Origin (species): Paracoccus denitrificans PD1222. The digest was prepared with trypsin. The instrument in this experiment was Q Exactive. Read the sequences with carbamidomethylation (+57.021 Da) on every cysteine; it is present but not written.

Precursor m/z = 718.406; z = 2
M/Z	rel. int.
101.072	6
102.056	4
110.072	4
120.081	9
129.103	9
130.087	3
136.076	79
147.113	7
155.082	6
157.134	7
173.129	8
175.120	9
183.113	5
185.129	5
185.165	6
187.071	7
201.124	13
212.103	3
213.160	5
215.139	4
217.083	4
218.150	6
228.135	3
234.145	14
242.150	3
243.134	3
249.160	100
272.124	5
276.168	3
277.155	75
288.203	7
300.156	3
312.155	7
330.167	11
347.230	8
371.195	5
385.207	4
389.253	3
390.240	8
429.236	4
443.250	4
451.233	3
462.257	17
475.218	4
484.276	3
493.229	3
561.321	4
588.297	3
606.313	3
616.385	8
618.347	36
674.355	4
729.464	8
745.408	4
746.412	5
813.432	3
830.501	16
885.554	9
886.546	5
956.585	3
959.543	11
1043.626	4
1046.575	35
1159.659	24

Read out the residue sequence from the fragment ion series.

From precursor m/z 718.406 and charge 2+, the neutral mass comes to 1434.797 Da.

Take water plus a proton (19.018) as the start and read the y series from the C-terminus:
y1 147.113: +128.095 = K
y2 234.145: +87.032 = S
y3 347.230: +113.085 = L/I
y4 462.257: +115.027 = D
y5 561.321: +99.064 = V
y6 618.347: +57.026 = G
y8 830.501: +212.154 = a gap that may be L/I + V (this step gives no order)
y9 959.543: +129.042 = E
y10 1046.575: +87.032 = S
y11 1159.659: +113.084 = L/I
Last y ion to MH+: 276.15 = a gap that may be L/I + Y (this step gives no order)

b ions: N-terminus first, starting mass one proton (1.007):
b2 277.155: +276.148 = a gap that may be L/I + Y (this step gives no order)
b3 390.240: +113.085 = L/I
b5 606.313: +216.073 = a gap that may be D + T, or E + S (this step gives no order)

From these steps alone: <276.148>LSE<212.154>GVDLSK. Any L could be I.

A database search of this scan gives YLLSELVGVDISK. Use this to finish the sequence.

276.148 Da is YL, whose residues add up to 276.147.
212.154 Da is LV, whose residues add up to 212.152.
Whole peptide: calculated 1434.797 Da, measured 1434.797.

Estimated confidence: confident
Peak annotations: y1 (147.11), y2 (234.15), y3 (347.23), y4 (462.26), y5 (561.32), y6 (618.35), y8 (830.50), y9 (959.54), y10 (1046.58), y11 (1159.66), b2 (277.16), b3 (390.24), b5 (606.31), y1-H2O (129.10), y1-NH3 (130.09), a2 (249.16), internal LS-CO (173.13), internal LS-H2O (183.11), internal LV-CO (185.17), internal LS (201.12), internal LV (213.16), internal EL-CO (215.14), internal SE (217.08), internal EL (243.13), internal GVD (272.12), internal LSE-H2O (312.16), internal LSE (330.17), internal VGVD (371.20), internal GVDI (385.21), internal SELV (429.24), internal LLSE (443.25), imm E (102.06), imm Y (136.08)